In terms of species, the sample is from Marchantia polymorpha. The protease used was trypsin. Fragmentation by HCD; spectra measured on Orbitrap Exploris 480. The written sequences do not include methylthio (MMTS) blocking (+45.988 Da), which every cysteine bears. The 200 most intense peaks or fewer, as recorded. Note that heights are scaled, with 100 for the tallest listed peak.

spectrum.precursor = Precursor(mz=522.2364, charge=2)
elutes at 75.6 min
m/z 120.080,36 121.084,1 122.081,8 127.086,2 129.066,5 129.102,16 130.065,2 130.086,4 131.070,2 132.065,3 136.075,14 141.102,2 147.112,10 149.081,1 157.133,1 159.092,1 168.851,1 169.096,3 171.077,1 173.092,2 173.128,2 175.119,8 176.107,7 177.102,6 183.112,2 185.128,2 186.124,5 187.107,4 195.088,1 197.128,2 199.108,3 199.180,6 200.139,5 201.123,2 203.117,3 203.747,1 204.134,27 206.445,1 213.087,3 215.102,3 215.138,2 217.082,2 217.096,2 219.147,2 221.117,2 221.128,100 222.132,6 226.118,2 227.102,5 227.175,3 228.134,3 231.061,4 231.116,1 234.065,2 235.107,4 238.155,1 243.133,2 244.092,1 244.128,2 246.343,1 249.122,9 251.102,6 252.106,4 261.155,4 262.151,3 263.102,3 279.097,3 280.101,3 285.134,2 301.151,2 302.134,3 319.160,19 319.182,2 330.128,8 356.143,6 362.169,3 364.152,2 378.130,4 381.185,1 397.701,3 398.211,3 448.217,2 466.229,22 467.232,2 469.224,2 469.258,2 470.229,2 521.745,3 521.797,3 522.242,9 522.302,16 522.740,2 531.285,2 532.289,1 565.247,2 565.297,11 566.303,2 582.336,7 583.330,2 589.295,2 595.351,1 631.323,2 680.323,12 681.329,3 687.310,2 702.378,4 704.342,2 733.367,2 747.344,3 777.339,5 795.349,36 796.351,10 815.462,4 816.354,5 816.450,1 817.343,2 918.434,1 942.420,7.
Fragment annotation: 120.080: F immonium | 121.084: F immonium iso1 | 129.102: y_1-H2O+ | 130.086: y_1-NH3+ | 147.112: y_1+ | 186.124: y_2-H2O+ | 187.107: y_2-NH3+ | 204.134: y_2+ | 215.102: int(DV) | 221.128: a_2+ | 222.132: a_2+ iso1 | 231.061: int(DD) | 235.107: int(FD-CO) | 249.122: b_2+ | 263.102: int(FD) | 301.151: y_3-H2O+ | 302.134: y_3-NH3+ | 319.160: y_3+ | 330.128: int(DDV) | 362.169: int(DVF) | 364.152: b_3+ | 378.130: int(FDD) | 448.217: y_4-H2O+ | 466.229: y_4+ | 467.232: y_4+ iso1 | 565.297: y_5+ | 566.303: y_5+ iso1 | 680.323: y_6+ | 681.329: y_6+ iso1 | 777.339: y_7-H2O+ | 795.349: y_7+ | 796.351: y_7+ iso1 | 942.420: y_8+
Best hit: TFDDVFDGK (near certain)
Modified residues: none
Calculated monoisotopic mass: 1042.4607 Da
Error: -2.4 ppm
Explained intensity: 59%
Bonds covered: 8 of 8
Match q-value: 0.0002
Protein: RNA helicase (AXG93_2121s1020, A0A176WBH0)
Residues: 136-144
Precursor neutral mass: 1042.458 Da
Cleavage: one end was not made by the enzyme
Order not fixed by the main ion series: none